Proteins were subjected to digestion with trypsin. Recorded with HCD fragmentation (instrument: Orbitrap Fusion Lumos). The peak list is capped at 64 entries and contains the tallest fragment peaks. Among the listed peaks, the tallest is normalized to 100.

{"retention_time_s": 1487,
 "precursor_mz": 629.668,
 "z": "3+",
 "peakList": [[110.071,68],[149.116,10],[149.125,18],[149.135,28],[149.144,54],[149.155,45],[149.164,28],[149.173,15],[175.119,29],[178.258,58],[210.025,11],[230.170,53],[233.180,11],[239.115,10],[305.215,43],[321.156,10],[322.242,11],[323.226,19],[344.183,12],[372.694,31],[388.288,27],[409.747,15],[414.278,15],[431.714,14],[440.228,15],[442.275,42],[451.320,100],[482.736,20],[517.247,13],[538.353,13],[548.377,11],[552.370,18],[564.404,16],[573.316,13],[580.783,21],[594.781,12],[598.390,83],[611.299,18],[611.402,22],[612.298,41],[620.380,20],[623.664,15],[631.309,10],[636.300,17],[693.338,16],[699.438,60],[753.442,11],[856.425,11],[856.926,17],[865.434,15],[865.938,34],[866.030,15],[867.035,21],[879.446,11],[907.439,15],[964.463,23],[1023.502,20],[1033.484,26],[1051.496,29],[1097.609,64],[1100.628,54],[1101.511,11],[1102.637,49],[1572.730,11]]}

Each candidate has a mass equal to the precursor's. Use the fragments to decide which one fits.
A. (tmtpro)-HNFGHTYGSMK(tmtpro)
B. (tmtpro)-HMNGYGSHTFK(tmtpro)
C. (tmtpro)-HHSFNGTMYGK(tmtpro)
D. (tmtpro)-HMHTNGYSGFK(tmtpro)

(B)

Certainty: 99%
Assignments:
451.320: y1
598.390: y2
699.438: y3
442.275: b1
573.316: b2
344.183: b3++
372.694: b4++
907.439: b5
964.463: b6
482.736: b6++
1051.496: b7
594.781: b8++
409.747: y4-H2O++
1033.484: b7-H2O
517.247: b7-H2O++
636.300: b9-H2O++
414.278: a1
879.446: a5
1023.502: a7
623.664: parent-H2O+++
110.071: immonium H
305.215: whole tag